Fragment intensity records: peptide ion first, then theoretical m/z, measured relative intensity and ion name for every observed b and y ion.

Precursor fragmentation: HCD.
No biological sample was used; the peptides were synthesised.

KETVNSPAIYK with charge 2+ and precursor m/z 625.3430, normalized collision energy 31
147.113 42 y1+
258.145 22 b2+
310.176 100 y2+
330.172 1 b6++
359.193 9 b3+
378.698 3 b7++
414.217 4 b8++
423.260 13 y3+
458.261 9 b4+
494.297 3 y4+
552.290 3 b10++
572.304 5 b5+
591.350 42 y5+
659.336 12 b6+
678.382 29 y6+
792.425 58 y7+
827.426 47 b8+
891.493 29 y8+
940.510 57 b9+
992.541 96 y9+
1103.573 24 b10+
1121.584 56 y10+

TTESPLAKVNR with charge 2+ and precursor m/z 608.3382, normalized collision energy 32
203.103 33 b2+
289.162 7 y2+
332.145 8 b3+
350.727 4 y6++
388.230 13 y3+
399.253 52 y7++
419.177 12 b4+
442.769 48 y8++
507.291 24 y9++
516.325 18 y4+
557.814 24 y10++
587.362 26 y5+
629.314 2 b6+
700.446 14 y6+
797.499 100 y7+
884.531 47 y8+
1013.574 42 y9+
1114.621 3 y10+

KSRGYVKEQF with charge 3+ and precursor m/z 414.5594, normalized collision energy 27
166.086 58 y1+
186.621 1 b3++
215.132 1 b4++
294.145 6 y2+
296.664 2 b5++
325.679 1 y5++
346.198 15 b6++
372.235 1 b3+
410.245 7 b7++
423.187 1 y3+
429.257 2 b4+
474.767 22 b8++
513.772 3 y8++
538.796 15 b9++
551.282 7 y4+
557.288 100 y9++
592.320 1 b5+
650.351 2 y5+
691.389 11 b6+
819.484 1 b7+
870.436 1 y7+
948.526 1 b8+

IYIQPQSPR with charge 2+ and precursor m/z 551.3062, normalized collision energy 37
175.119 16 y1+
272.172 7 y2+
277.155 49 b2+
292.661 6 y5++
359.204 6 y3+
390.239 3 b3+
487.262 5 y4+
584.315 100 y5+
712.374 28 y6+
825.458 45 y7+
988.521 10 y8+

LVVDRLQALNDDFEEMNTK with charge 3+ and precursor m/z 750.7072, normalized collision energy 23
147.113 5 y1+
213.160 40 b2+
362.203 4 y3+
412.753 3 b7++
448.272 19 b8++
449.702 3 y7++
493.244 5 y4+
504.814 11 b9++
561.835 3 b10++
619.349 3 b11++
621.751 11 y10++
622.286 17 y5+
676.862 13 b12++
696.440 4 b6+
713.811 10 y12++
824.499 14 b7+
895.536 24 b8+
898.398 16 y7+
969.947 16 y16++
1008.620 16 b9+
1013.424 12 y8+
1019.481 100 y17++
1069.015 5 y18++
1128.451 15 y9+
1242.494 19 y10+

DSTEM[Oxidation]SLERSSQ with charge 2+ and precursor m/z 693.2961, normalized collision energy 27
147.076 100 y1+
203.066 14 b2+
234.108 53 y2+
304.114 11 b3+
321.140 20 y3+
403.704 1 y7++
433.157 26 b4+
477.242 82 y4+
533.229 13 b9++
541.743 20 y9++
576.745 6 b10++
580.192 18 b5+
592.267 46 y10++
606.284 90 y5+
620.262 4 b11++
635.783 5 y11++
667.224 8 b6+
719.368 39 y6+
780.308 5 b7+
806.400 98 y7+
909.351 5 b8+
953.436 68 y8+
1065.452 19 b9+
1082.478 24 y9+
1152.484 17 b10+
1183.526 4 y10+
1239.516 16 b11+

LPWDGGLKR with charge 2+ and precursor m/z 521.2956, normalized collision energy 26
175.119 9 y1+
211.144 7 b2+
303.214 1 y2+
397.223 2 b3+
416.227 13 y7++
464.754 100 y8++
530.341 10 y5+
645.368 12 y6+
831.447 24 y7+
867.472 2 b8+
928.500 5 y8+

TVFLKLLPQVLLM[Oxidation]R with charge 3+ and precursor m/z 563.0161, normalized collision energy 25
175.119 2 y1+
201.123 47 b2+
274.665 4 y4++
322.154 3 y2+
324.199 1 y5++
348.192 5 b3+
435.238 18 y3+
436.755 26 y7++
456.799 2 b8++
461.276 2 b4+
520.829 6 b9++
548.323 22 y4+
570.363 2 b10++
613.886 12 y10++
647.391 19 y5+
670.428 11 y11++
702.455 3 b6+
743.963 100 y12++
775.449 3 y6+
793.497 2 y13++
815.539 15 b7+
872.502 27 y7+
985.586 6 y8+
1040.650 6 b9+
1098.670 4 y9+
1139.719 2 b10+

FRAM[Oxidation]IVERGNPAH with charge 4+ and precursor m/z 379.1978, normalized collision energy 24
156.077 56 y1+
261.628 25 b4++
304.177 32 b2+
324.167 7 y3+
375.214 19 b3+
390.691 76 y7++
440.225 100 y8++
456.238 27 y12+++
496.767 31 y9++
522.249 50 b4+
595.809 10 b10++
635.333 20 b5+

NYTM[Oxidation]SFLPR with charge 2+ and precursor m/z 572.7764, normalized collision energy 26
175.119 3 y1+
272.172 41 y2+
278.114 33 b2+
379.161 9 b3+
383.699 3 y6++
385.256 16 y3+
434.223 24 y7++
515.755 14 y8++
526.197 2 b4+
532.324 11 y4+
613.229 1 b5+
619.356 36 y5+
760.297 2 b6+
766.392 39 y6+
867.439 100 y7+
873.381 3 b7+
1030.503 2 y8+